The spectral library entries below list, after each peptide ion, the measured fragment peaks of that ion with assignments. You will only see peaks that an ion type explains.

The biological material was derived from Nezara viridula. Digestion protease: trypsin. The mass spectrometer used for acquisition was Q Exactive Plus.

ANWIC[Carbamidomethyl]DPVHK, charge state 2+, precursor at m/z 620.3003
(1093.485, 1) = b9
(1065.492, 2) = a9
(1054.513, 22) = y8
(868.434, 51) = y7
(850.424, 3) = y7-H2O
(755.349, 83) = y6
(738.326, 7) = y6-NH3
(737.340, 7) = y6-H2O
(611.783, 5) = precursor-NH3(2+)
(595.321, 14) = y5
(584.778, 4) = y9(2+)
(575.227, 3) = internal WIC[Carbamidomethyl]D
(527.760, 15) = y8(2+)
(519.248, 17) = y8-NH3(2+)
(485.248, 5) = b4
(480.293, 56) = y4
(472.186, 3) = internal C[Carbamidomethyl]DPV
(468.225, 3) = b4-NH3
(462.282, 5) = y4-H2O
(434.721, 2) = y7(2+)
(383.239, 1) = y3
(372.166, 48) = b3
(355.138, 9) = b3-NH3
(354.156, 5) = b3-H2O
(344.172, 5) = a3
(334.188, 5) = internal PVH
(301.128, 5) = internal NW
(300.170, 7) = internal WI
(284.171, 30) = y2
(273.134, 6) = internal NW-CO
(272.176, 27) = internal WI-CO
(266.161, 11) = y2-H2O
(186.087, 32) = b2
(169.061, 11) = b2-NH3
(159.092, 100) = imm. W
(158.093, 4) = a2
(147.113, 14) = y1
(130.086, 6) = y1-NH3
(129.102, 5) = y1-H2O
(110.071, 9) = imm. H
(86.097, 9) = imm. L/I
Conf.: 99%

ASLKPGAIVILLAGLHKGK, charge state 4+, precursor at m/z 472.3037
(1049.673, 6) = y10
(936.588, 33) = y9
(837.516, 40) = b9
(823.512, 73) = y8
(743.974, 29) = y15(2+)
(738.450, 84) = b8
(710.430, 100) = y7
(639.392, 58) = y6
(625.367, 83) = b7
(580.380, 8) = b12-NH3(2+)
(574.877, 27) = y11(2+)
(566.369, 6) = y11-NH3(2+)
(554.324, 7) = b6
(525.347, 33) = y10(2+)
(468.803, 71) = y9(2+)
(467.297, 20) = b10-NH3(2+)
(438.271, 7) = internal PGAIV
(436.267, 7) = internal GLHK
(412.260, 41) = y8(2+)
(379.207, 6) = internal AGLH
(355.718, 33) = y7(2+)
(354.213, 27) = internal KPGA
(339.202, 20) = internal PGAI
(332.228, 21) = y3
(326.242, 9) = internal IVI
(320.199, 6) = y6(2+)
(308.172, 6) = internal GLH
(266.159, 7) = internal HK
(242.187, 7) = internal LK
(235.144, 42) = y4(2+)
(227.175, 62) = internal IL
(226.119, 18) = internal PGA
(213.160, 34) = internal IV
(204.134, 18) = y2
(201.123, 16) = internal SL
(199.180, 69) = internal IL-CO
(185.165, 44) = internal IV-CO
(185.128, 7) = internal AI
(159.076, 8) = b2
(157.133, 8) = internal AI-CO
(147.113, 7) = y1
(131.081, 15) = a2
Conf.: 99%